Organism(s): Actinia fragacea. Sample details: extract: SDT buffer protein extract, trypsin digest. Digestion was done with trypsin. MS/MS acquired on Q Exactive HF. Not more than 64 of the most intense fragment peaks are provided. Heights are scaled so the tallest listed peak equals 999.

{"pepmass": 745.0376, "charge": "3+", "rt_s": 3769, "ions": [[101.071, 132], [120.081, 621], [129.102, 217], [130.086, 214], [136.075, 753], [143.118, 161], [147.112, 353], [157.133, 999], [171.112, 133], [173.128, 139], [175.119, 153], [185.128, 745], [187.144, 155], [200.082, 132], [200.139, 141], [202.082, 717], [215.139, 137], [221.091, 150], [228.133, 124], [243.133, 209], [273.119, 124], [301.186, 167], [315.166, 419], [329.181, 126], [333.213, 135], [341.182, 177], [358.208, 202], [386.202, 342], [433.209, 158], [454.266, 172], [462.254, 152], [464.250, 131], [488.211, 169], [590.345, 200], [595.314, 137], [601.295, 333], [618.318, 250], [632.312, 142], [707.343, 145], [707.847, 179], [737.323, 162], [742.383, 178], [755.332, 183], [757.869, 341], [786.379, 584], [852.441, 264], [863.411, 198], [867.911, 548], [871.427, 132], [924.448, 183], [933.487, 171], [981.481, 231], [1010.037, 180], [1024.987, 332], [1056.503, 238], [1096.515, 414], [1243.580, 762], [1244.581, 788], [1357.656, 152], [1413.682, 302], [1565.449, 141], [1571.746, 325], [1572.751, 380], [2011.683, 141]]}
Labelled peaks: 147.112 y1; 333.213 y3; 462.254 y4; 590.345 y5; 852.441 y7; 981.481 y8; 1096.515 y9; 1243.580 y10; 1413.682 y12; 707.343 y12^2; 757.869 y13^2; 1571.746 y14; 786.379 y14^2; 867.911 y15^2; 924.448 y16^2; 1024.987 y18^2; 185.128 b2; 386.202 b4; 129.102 y1-H2O; 130.086 y1-NH3; 157.133 a2; 358.208 a4; 143.118 internal-GI-CO; 171.112 internal-GI; 200.139 internal-NL-CO; 202.082 internal-SN; 221.091 internal-YG; 228.133 internal-NL; 273.119 internal-ASN; 315.166 internal-SNL; 329.181 internal-GTGI; 433.209 internal-GIFD; 120.081 immonium F; 136.075 immonium Y; 707.847 y12^2 iso1; 1244.581 y10 iso1; 1572.751 y14 iso1
Peptide: IASNLYGTGIFDEFDKESVK, confident, 99%
PTMs: none; Monoisotopic mass: 2232.0950 Da; Mass error: -1.8 ppm
Another precursor seems to contribute: THTQDATPLTLGQEFSAYVR, 3+, precursor 745.71. Ions: 175.119 y1; 595.314 y5; 742.383 y6; 755.332 b7; 871.427 y7; 1056.503 y9